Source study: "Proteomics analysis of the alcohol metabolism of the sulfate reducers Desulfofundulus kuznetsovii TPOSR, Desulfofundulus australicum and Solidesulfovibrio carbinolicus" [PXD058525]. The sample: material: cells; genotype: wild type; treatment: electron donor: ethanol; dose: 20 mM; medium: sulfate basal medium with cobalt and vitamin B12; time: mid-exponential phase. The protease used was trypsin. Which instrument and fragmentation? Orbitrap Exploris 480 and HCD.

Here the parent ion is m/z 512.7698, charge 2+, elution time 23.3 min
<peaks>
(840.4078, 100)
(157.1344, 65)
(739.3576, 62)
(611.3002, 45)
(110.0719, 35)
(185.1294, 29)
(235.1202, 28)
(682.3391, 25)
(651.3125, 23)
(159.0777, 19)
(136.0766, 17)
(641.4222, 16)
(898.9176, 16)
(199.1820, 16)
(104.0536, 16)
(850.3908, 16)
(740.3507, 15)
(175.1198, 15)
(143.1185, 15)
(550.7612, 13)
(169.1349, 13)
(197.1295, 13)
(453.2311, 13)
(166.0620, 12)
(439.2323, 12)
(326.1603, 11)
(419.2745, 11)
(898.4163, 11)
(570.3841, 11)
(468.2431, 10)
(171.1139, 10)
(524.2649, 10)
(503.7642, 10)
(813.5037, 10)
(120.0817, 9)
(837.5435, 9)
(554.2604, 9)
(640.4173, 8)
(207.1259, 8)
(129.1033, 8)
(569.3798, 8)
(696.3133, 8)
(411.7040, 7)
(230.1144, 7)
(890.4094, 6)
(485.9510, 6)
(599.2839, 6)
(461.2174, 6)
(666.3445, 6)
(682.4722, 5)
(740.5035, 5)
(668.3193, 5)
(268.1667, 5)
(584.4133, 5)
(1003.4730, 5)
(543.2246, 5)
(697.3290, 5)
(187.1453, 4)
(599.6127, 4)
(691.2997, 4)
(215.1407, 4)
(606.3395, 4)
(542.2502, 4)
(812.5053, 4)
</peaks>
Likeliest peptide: ALTGASAFMR
Match confidence: very high
Close rivals: none found
Elemental formula: C44H73N13O13S
Error: +7.7 ppm
Matched intensity: 51%
Backbone bonds with an ion: 7 of 9
Source protein: 3-octaprenyl-4-hydroxybenzoate carboxy-lyase (C3Y92_05150, A0A4P6HHQ7)
Location: 400-409
Residues whose order the peaks leave open: A1-L2, F8-M9
Fragment annotation: 175.1198 y1; 453.2311 y3; 524.2649 y4; 611.3002 y5; 682.3391 y6; 739.3576 y7; 840.4078 y8; 185.1294 b2; 411.7040 y8-H2O++; 468.2431 y9-H2O++; 268.1667 b3-H2O; 157.1344 a2; 503.7642 precursor-H2O++; 159.0777 internal TG; 187.1453 internal LT-CO; 197.1295 internal LT-H2O; 215.1407 internal LT; 230.1144 internal TGA; 104.0536 imm. M; 120.0817 imm. F